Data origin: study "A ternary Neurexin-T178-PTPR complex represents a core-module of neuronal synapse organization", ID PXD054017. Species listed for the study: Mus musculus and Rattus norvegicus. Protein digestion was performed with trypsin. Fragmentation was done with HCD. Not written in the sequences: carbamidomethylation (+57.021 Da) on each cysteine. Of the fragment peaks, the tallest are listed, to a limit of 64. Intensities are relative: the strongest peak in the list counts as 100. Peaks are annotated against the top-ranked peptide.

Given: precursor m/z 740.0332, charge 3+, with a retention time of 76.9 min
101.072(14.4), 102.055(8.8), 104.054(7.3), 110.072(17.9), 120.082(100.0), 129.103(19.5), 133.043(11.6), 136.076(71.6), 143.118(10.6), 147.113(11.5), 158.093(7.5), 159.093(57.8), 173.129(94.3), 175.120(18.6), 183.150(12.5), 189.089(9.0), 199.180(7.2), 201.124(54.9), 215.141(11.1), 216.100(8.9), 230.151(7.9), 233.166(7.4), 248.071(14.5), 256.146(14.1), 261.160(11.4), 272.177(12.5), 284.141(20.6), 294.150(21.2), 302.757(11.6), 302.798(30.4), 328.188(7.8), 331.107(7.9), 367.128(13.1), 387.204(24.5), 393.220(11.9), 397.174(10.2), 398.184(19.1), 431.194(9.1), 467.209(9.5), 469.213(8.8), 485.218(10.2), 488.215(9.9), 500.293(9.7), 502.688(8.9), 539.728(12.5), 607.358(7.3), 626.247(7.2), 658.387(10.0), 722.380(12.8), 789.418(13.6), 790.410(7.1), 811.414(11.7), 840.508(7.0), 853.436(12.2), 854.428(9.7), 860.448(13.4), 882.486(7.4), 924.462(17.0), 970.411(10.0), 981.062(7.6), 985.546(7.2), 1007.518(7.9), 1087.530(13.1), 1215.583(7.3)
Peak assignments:
  104.054 M immonium
  120.082 F immonium
  129.103 y1-18
  136.076 Y immonium
  147.113 y1
  159.093 W immonium
  173.129 a2
  201.124 b2
  215.141 int TL
  230.151 y2-64
  256.146 int PW-28
  284.141 int PW
  294.150 y2
  387.204 b3
  393.220 y3
  398.184 int PWN
  469.213 int SFYA
  485.218 int PWNS
  500.293 b4
  607.358 y5
  722.380 y6
  789.418 y7-64
  853.436 y7
  924.462 y8
  1087.530 y9
Possible peptides:
#1 TVWLPWNSFYAMDTLVM[+15.9949]K: 99%
PTMs: oxidation on M17; Intensity explained: 61%; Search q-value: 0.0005; Stretches of unproven order: T1-V2, P5-F9, T14-L15